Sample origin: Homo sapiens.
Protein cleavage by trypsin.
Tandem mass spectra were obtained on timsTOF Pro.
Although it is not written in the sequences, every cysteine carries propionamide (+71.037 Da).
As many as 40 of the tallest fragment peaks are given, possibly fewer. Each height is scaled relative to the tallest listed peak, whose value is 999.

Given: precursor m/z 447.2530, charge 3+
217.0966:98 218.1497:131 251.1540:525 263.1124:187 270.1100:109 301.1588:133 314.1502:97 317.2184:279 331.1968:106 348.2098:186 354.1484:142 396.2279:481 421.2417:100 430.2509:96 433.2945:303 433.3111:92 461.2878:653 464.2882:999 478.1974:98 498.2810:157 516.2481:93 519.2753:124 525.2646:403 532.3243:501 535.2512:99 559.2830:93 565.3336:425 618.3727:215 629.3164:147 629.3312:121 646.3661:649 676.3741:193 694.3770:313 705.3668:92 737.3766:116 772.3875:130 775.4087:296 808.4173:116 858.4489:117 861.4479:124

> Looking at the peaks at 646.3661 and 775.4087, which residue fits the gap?
The gap amounts to 129.0426; the matching residue is glutamate (E) at residue mass 129.0426.

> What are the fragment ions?
218.15	y2 +AK
317.22	y3 +V
464.29	y4 +F
565.33	y5 +T
694.38	y6 +E
808.42	y7 +N
251.15	b2 +LH
461.29	b4 +PL
532.32	b5 +A
646.37	b6 +N
775.41	b7 +E
676.37	y6-H2O
861.45	y8-H2O
858.45	b8-H2O
433.29	a4
618.37	a6
525.26	internal-PLANE

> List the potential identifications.
1) LHPLANETFVAK: 0.99

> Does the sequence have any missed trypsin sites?
Zero.

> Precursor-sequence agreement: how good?
Compared with the calculated m/z (447.2505), the error amounts to +5.7 ppm.